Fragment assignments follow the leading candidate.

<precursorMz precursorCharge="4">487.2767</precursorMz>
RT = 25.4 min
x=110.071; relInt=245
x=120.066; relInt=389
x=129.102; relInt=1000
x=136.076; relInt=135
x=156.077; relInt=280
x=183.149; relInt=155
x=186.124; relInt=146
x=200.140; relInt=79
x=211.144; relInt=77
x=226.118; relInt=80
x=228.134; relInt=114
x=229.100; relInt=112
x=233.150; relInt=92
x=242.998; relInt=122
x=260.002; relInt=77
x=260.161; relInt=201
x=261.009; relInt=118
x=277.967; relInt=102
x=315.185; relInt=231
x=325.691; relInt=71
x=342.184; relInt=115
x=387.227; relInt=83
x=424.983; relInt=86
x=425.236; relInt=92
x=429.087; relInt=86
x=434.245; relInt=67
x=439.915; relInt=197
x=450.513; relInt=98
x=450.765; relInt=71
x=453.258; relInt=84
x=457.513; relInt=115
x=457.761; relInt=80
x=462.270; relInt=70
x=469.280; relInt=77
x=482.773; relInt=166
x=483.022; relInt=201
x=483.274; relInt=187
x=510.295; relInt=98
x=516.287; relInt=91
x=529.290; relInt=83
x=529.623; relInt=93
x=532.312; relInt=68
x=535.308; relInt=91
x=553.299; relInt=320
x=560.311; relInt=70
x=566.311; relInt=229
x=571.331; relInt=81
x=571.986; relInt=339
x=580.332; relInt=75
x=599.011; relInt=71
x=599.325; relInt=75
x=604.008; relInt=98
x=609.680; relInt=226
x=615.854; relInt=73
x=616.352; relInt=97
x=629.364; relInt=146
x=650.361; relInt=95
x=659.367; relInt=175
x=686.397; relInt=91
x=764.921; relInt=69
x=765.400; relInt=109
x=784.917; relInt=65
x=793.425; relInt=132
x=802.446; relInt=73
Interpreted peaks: 120.066 is y1; 233.150 is y2; 315.185 is y6²⁺; 387.227 is b10³⁺; 439.915 is b12³⁺; 482.773 is p-H2O⁴⁺; 483.022 is p-NH3⁴⁺; 483.274 is p-NH3⁴⁺ iso1; 516.287 is b9²⁺; 529.290 is b15³⁺; 529.623 is b15³⁺ iso1; 532.312 is y5; 535.308 is y15³⁺; 571.331 is b10-H2O²⁺; 571.986 is b16³⁺; 580.332 is b10²⁺; 609.680 is b17³⁺; 615.854 is b11²⁺; 616.352 is y17³⁺; 629.364 is y6; 650.361 is b12-H2O²⁺; 659.367 is b12²⁺; 764.921 is b14²⁺; 784.917 is b15-NH3²⁺; 793.425 is b15²⁺
Best hit: [Acetyl]-GDKGTRVFKKASPNGKLT (99%)
Mods: acetylation on the N-terminus | Elemental formula: C85H144N26O26 | Theoretical neutral mass: 1945.0745 Da | Matched intensity: 40% | Bond coverage: 11 of 17 | Protein match: Beta-arrestin-1 (ARRB1, P49407) | Location: 2-19 | Protein's organism: Homo sapiens | Precursor neutral mass: 1945.078 Da | Order not fixed by the main ion series: D2-K3, G4-K9

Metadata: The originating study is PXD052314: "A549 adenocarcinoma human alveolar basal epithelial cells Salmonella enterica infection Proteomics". Species listed for the study: Escherichia coli and Homo sapiens. Sample conditions: strain: A549; material: cells. The peptides under study were measured in the absence of a protease digestion step. Precursors were fragmented using HCD; instrument: Orbitrap Exploris 480.